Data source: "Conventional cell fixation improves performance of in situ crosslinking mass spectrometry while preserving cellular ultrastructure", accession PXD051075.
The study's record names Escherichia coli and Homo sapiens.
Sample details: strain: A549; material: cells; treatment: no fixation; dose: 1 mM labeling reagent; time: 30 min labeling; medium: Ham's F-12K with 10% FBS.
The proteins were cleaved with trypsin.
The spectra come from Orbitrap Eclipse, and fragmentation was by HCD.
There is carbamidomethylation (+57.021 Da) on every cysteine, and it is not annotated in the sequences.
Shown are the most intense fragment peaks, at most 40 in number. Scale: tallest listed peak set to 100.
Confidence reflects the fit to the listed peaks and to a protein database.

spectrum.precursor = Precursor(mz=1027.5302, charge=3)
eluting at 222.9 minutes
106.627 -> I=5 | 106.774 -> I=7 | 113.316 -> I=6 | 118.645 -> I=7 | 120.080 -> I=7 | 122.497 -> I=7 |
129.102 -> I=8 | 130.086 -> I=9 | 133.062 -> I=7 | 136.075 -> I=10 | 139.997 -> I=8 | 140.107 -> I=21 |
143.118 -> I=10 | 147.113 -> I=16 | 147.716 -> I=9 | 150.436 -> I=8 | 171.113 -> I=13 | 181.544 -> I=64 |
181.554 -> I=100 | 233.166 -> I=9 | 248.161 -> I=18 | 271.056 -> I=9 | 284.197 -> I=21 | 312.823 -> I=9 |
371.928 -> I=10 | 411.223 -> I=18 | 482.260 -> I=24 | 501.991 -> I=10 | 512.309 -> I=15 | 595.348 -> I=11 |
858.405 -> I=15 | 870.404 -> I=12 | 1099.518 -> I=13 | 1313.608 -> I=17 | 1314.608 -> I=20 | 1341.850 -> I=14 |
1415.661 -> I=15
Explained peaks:
129.102	y1-18
130.086	y1-17
136.075	imm Y
143.118	a2
147.113	y1
171.113	b2
248.161	y2
284.197	b3
411.223	y3
482.260	y4
512.309	b5
595.348	y5
870.404	y7
1099.518	y20-17^2
1313.608	y11
1314.608	y11 isotope
Best hit: AVILDLLQEALTESGLTSQDIDCIAYTK
Conf.: good, 90%
Molecular formula: C134H222N32O48S | Calculated mass: 3079.5635 Da | Share of listed intensity explained: 40% | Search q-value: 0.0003 | From protein: tRNA N6-adenosine threonylcarbamoyltransferase (OSGEP, Q9NPF4) | Residues: 51-78